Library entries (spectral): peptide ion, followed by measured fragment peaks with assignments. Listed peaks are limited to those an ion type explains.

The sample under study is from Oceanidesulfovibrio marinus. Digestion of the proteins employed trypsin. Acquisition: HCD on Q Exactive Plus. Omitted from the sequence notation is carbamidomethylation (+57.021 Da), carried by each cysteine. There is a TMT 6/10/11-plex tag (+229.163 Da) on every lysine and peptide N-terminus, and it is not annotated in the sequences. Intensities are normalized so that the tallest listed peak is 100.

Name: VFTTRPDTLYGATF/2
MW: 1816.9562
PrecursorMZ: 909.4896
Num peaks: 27
120.081 13 immonium F
136.076 15 immonium Y
166.086 22 y1
230.114 9 GAT internal
230.170 100 tag ion
267.133 48 y2
301.243 36 a1
329.238 61 b1
377.182 10 y4-H2O
393.176 7 YGAT internal
476.307 15 b2
523.795 92 b7^2
558.256 9 y5
565.807 8 b8-NH3^2
574.321 11 b8^2
577.355 9 b3
630.861 19 b9^2
712.392 25 b10^2
740.903 29 b11^2
776.420 49 b12^2
817.941 11 b13-H2O^2
826.945 37 b13^2
834.502 7 b5
900.478 39 p-H2O^2
1046.589 9 b7
1342.664 9 y12
1489.729 27 y13
ID confidence: 0.99